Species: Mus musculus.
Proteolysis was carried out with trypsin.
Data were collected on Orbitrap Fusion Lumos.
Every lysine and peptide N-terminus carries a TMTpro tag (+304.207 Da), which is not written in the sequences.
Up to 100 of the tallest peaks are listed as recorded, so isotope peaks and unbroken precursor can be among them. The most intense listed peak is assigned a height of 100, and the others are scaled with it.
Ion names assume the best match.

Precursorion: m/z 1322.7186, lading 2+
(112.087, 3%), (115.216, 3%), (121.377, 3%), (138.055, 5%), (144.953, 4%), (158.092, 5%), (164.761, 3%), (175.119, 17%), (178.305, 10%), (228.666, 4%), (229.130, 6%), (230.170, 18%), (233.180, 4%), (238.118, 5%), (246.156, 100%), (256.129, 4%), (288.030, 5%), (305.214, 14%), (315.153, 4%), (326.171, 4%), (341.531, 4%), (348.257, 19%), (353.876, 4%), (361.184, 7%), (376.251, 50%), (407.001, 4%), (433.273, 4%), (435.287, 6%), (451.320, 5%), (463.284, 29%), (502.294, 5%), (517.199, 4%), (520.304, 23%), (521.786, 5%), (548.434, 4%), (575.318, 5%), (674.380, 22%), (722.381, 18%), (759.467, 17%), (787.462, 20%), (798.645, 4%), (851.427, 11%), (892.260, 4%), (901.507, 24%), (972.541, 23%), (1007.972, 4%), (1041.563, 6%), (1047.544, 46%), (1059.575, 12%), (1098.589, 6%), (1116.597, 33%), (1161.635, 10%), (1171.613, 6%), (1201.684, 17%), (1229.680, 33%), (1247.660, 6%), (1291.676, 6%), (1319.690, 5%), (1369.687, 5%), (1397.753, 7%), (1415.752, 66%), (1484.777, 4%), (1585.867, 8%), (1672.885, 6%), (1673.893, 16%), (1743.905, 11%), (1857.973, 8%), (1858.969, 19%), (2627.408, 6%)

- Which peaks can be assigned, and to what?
  112.087: immonium R-NH3; 158.092: y1-NH3; 175.119: y1; 229.130: y2-NH3; 238.118: internal-PAS-H2O; 246.156: y2; 256.129: internal-PAS; 305.214: intact tag; 326.171: internal-PVE; 348.257: a1; 361.184: y3; 376.251: b1; 435.287: a2; 463.284: b2; 502.294: b3-H2O; 520.304: b3; 575.318: y5; 674.380: b5; 722.381: y6; 759.467: a6; 787.462: b6; 851.427: y7; 901.507: b7; 972.541: b8; 1041.563: b9-H2O; 1047.544: y9; 1059.575: b9; 1098.589: b10-H2O; 1116.597: b10; 1201.684: a11; 1229.680: b11; 1247.660: y11; 1415.752: y13; 1585.867: y15; 1672.885: y16; 1857.973: y18

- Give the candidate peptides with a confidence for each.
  {"ASGPGLNASGIPASLPVEFTIDAR": "confident, 99%"}

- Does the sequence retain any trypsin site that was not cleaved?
  None were missed.

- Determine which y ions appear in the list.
  y1, y2, y3, y5, y6, y7, y9, y11, y13, y15, y16 and y18.

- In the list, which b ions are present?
  b1, b2, b3, b5, b6, b7, b8, b9, b10 and b11.

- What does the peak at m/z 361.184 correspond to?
  The peak at m/z 361.184 belongs to y3, i.e. the last 3 residues (DAR), charge 1+.